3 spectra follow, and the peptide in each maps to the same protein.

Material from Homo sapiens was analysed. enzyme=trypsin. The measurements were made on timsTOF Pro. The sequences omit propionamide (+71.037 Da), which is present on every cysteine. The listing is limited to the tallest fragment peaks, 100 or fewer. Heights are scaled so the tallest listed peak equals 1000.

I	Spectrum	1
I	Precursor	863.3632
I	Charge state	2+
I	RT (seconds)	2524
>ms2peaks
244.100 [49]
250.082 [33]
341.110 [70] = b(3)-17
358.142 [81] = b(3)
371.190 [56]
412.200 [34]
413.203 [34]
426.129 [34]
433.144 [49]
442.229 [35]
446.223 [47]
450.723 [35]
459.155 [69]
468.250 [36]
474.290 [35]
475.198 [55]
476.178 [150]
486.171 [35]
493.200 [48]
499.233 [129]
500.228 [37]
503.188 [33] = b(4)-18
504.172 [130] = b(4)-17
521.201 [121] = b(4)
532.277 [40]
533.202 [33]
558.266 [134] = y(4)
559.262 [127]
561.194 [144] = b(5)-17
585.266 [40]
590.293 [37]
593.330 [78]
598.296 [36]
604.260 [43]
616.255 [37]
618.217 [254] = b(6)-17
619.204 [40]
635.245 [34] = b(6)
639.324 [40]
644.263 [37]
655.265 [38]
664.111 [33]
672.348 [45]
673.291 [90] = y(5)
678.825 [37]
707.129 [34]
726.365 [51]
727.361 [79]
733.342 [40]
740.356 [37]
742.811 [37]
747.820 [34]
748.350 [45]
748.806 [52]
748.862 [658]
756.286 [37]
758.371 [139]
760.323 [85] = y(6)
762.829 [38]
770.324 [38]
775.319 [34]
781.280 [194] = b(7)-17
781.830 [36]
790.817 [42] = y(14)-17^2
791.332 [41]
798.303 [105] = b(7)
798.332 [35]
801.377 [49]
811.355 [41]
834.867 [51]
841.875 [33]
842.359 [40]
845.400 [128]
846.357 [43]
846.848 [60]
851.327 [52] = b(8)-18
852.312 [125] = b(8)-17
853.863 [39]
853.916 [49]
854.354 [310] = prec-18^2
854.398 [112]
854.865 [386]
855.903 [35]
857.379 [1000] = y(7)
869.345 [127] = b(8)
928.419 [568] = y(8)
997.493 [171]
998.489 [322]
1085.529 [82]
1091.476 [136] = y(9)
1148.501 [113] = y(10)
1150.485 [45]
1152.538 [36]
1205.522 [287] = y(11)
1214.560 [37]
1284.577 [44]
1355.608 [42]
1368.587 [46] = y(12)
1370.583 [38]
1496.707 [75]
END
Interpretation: QDNYGGYAPSDGYYR
Confidence: confident

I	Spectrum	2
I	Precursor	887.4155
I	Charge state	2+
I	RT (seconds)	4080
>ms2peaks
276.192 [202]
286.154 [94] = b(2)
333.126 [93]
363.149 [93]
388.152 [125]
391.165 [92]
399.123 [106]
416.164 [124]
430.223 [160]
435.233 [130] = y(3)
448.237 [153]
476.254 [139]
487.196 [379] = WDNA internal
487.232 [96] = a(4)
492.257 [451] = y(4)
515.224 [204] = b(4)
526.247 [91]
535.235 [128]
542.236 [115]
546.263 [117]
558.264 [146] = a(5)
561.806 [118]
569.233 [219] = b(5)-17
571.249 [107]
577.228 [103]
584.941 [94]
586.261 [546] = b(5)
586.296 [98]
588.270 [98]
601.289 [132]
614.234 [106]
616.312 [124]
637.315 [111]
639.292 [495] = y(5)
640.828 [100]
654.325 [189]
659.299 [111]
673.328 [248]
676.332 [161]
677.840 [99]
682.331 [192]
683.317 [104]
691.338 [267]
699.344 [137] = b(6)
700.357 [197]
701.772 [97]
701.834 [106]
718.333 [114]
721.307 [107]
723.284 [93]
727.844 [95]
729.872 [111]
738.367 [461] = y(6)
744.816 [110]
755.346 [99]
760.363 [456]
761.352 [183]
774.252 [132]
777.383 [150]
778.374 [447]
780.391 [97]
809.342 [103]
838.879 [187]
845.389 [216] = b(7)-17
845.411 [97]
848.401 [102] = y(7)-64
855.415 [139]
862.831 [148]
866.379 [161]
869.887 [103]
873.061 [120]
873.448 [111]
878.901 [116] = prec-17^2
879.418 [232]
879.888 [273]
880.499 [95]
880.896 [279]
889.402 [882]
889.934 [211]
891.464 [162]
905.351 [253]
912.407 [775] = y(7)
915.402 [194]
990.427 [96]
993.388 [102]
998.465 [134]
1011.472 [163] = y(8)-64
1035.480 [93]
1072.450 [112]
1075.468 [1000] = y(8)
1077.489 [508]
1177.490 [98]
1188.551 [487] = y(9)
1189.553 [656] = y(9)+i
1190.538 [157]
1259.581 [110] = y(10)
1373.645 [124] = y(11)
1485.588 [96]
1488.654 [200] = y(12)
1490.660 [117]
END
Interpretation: VWDNALYCVM(+15.99)GPYR
Confidence: confident

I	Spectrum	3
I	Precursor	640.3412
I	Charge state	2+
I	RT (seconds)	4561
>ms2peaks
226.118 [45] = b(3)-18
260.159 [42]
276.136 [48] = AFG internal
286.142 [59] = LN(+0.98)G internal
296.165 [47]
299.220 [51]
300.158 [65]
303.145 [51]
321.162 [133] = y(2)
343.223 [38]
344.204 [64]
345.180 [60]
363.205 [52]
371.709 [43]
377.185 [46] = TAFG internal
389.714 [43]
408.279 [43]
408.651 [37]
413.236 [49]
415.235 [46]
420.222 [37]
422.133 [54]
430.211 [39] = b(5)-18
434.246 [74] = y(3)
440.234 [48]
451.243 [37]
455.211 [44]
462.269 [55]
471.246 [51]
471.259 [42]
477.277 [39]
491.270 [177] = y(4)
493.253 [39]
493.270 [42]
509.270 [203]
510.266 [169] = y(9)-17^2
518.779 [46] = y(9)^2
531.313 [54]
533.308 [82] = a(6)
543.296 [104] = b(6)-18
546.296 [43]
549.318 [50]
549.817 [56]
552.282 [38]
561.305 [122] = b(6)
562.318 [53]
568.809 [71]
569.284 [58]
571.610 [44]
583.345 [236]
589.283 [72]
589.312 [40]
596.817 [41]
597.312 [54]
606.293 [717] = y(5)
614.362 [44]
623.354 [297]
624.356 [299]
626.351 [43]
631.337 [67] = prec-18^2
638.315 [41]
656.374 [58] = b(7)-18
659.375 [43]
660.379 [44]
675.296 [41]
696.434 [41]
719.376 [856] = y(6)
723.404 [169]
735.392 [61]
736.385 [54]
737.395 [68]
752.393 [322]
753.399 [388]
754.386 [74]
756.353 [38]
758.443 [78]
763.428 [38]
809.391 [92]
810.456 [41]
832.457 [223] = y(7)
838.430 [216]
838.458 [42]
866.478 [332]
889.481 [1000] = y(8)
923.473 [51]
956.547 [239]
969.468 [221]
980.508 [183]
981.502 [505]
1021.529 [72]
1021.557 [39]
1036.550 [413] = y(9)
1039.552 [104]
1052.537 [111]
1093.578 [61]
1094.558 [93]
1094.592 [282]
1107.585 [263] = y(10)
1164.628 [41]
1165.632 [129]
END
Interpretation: ATAFGILN(+0.98)GLCK
Confidence: confident

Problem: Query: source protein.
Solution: Synaptic vesicle glycoprotein 2B (SV2B, Q7L1I2).

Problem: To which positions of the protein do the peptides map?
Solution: QDNYGGYAPSDGYYR (7-21), VWDNALYCVMGPYR (374-387), ATAFGILNGLCK (624-635).

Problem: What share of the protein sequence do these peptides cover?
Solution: The peptides include 41 of the 683 residues of the protein (6%).